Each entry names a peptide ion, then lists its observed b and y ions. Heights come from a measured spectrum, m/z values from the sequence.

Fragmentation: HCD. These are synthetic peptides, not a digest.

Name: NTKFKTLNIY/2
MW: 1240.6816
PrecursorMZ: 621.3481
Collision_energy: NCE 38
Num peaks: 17
182.081 999 y(1)
216.098 615 b(2)
295.165 494 y(2)
344.193 263 b(3)
409.208 55 y(3)
417.248 119 b(7)^2
491.261 584 b(4)
513.803 111 y(8)^2
522.292 132 y(4)
530.811 93 b(9)^2
619.356 196 b(5)
720.404 259 b(6)
751.435 198 y(6)
833.488 594 b(7)
898.503 268 y(7)
947.531 643 b(8)
1026.598 274 y(8)

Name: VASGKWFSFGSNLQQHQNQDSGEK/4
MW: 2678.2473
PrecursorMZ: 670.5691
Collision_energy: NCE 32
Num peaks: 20
147.113 844 y(1)
171.113 999 b(2)
258.145 283 b(3)
276.155 92 y(2)
315.166 121 b(4)
315.174 121 b(6)^2
333.177 269 y(3)
420.209 893 y(4)
535.236 248 y(5)
629.341 131 b(6)
706.332 191 y(12)^2
763.353 141 y(13)^2
776.409 177 b(7)
777.337 340 y(7)
835.380 218 y(15)^2
905.396 264 y(8)
952.430 135 y(17)^2
1042.455 346 y(9)
1170.513 136 y(10)
1298.572 108 y(11)

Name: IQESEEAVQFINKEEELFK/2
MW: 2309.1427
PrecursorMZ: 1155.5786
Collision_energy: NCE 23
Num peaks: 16
242.150 198 b(2)
294.181 796 y(2)
407.265 288 y(3)
536.308 399 y(4)
665.350 225 y(5)
787.347 377 b(7)
886.415 353 b(8)
952.450 947 b(16)^2
970.486 307 y(16)^2
1008.992 999 b(17)^2
1035.007 854 y(17)^2
1036.531 815 y(8)
1082.526 946 b(18)^2
1296.683 392 y(10)
1424.742 728 y(11)
1523.810 367 y(12)

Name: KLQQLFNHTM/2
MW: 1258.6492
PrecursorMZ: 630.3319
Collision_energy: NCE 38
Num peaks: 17
150.058 593 y(1)
242.186 605 b(2)
251.106 841 y(2)
370.245 401 b(3)
388.165 999 y(3)
498.303 222 b(4)
502.208 398 y(4)
505.283 331 b(8)^2
555.806 199 b(9)^2
611.388 370 b(5)
649.276 379 y(5)
758.456 269 b(6)
762.360 274 y(6)
872.499 851 b(7)
890.419 84 y(7)
1009.558 119 b(8)
1131.562 130 y(9)

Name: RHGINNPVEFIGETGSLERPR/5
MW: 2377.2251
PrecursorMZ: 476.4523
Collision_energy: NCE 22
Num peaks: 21
175.119 22 y(1)
272.172 80 y(2)
296.831 13 b(8)^3
339.846 31 b(9)^3
346.683 325 b(6)^2
395.209 108 b(7)^2
405.554 26 y(11)^3
407.730 60 y(7)^2
444.744 114 b(8)^2
454.577 19 y(12)^3
458.254 213 y(8)^2
509.265 549 b(9)^2
522.775 101 y(9)^2
551.286 999 y(10)^2
562.965 17 y(15)^3
582.799 302 b(10)^2
607.828 151 y(11)^2
681.362 128 y(12)^2
692.359 63 b(6)
745.884 199 y(13)^2
1017.522 19 b(9)

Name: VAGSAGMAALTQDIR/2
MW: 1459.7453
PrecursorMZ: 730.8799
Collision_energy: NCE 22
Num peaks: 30
171.113 122 b(2)
175.119 185 y(1)
228.134 51 b(3)
288.203 248 y(2)
315.166 162 b(4)
386.203 274 b(5)
403.230 155 y(3)
443.225 102 b(6)
531.289 238 y(4)
573.800 33 y(11)^2
574.265 331 b(7)
617.316 150 y(12)^2
632.336 605 y(5)
645.302 314 b(8)
645.827 306 y(13)^2
681.346 206 y(14)^2
716.340 240 b(9)
745.420 551 y(6)
816.457 837 y(7)
829.424 207 b(10)
887.495 999 y(8)
930.471 61 b(11)
1018.535 317 y(9)
1058.530 63 b(12)
1075.556 907 y(10)
1146.594 342 y(11)
1173.557 100 b(13)
1233.626 52 y(12)
1286.641 59 b(14)
1290.647 163 y(13)